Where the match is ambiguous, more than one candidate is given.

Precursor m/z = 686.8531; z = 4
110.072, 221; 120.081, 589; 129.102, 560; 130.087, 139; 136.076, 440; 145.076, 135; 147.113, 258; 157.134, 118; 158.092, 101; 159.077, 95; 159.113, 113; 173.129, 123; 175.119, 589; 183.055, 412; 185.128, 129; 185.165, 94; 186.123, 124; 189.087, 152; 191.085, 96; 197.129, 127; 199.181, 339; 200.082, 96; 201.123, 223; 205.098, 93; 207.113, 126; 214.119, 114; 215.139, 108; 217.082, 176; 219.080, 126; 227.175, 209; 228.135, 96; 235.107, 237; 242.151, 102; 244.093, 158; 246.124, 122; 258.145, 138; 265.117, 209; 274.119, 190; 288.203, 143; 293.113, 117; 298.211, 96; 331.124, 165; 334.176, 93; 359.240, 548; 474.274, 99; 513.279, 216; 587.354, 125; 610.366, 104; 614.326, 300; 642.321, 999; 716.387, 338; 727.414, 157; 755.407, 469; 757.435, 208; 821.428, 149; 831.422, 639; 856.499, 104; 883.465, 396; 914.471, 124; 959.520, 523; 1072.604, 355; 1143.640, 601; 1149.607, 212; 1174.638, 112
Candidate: LRNEELQM[Oxidation]AASENVALKDELDALR (99%)
PTMs: oxidation on M8
Calculated monoisotopic mass: 2743.3811 Da
Precursor error: +0.8 ppm
Intensity explained: 52%
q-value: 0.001
Observed mass: 2743.383 Da
Residues whose order the peaks leave open: L1-E4, M8-V14, D18-E19, L20-D21
Peak labels:
110.072, 221 "?"; 120.081, 589 "?"; 129.102, 560 "?"; 130.087, 139 "?"; 136.076, 440 "?"; 145.076, 135 "?"; 147.113, 258 "?"; 157.134, 118 "internal AL-CO"; 158.092, 101 "y1-NH3"; 159.077, 95 "internal AS"; 159.113, 113 "?"; 173.129, 123 "?"; 175.119, 589 "y1"; 183.055, 412 "?"; 185.128, 129 "internal AL"; 185.165, 94 "?"; 186.123, 124 "internal NV-CO"; 189.087, 152 "internal SE-CO"; 191.085, 96 "internal M[Oxidation]A-CO"; 197.129, 127 "?"; 199.181, 339 "?"; 200.082, 96 "?"; 201.123, 223 "?"; 205.098, 93 "?"; 207.113, 126 "?"; 214.119, 114 "internal NV"; 215.139, 108 "?"; 217.082, 176 "internal SE"; 219.080, 126 "internal M[Oxidation]A"; 227.175, 209 "?"; 228.135, 96 "?"; 235.107, 237 "?"; 242.151, 102 "internal LQ"; 244.093, 158 "internal NE"; 246.124, 122 "?"; 258.145, 138 "?"; 265.117, 209 "?"; 274.119, 190 "?"; 288.203, 143 "y2"; 293.113, 117 "?"; 298.211, 96 "?"; 331.124, 165 "internal SEN"; 334.176, 93 "?"; 359.240, 548 "y3"; 474.274, 99 "?"; 513.279, 216 "b4"; 587.354, 125 "y5"; 610.366, 104 "?"; 614.326, 300 "a5"; 642.321, 999 "b5"; 716.387, 338 "?"; 727.414, 157 "a6"; 755.407, 469 "b6"; 757.435, 208 "?"; 821.428, 149 "?"; 831.422, 639 "y7"; 856.499, 104 "?"; 883.465, 396 "b7"; 914.471, 124 "?"; 959.520, 523 "y8"; 1072.604, 355 "y9"; 1143.640, 601 "y10"; 1149.607, 212 "?"; 1174.638, 112 "?"

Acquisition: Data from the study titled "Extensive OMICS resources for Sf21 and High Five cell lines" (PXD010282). Organisms in this study: Spodoptera frugiperda and Trichoplusia ni. Sample details: strain: Sf21; material: cells; extract: tryptic peptides, high pH reversed-phase prefractionated; method: MaxQuant Andromeda peak list, HCD FTMS. Cleaved with trypsin. Multiply charged fragments may be listed at their singly charged m/z, since the data were charge-deconvoluted.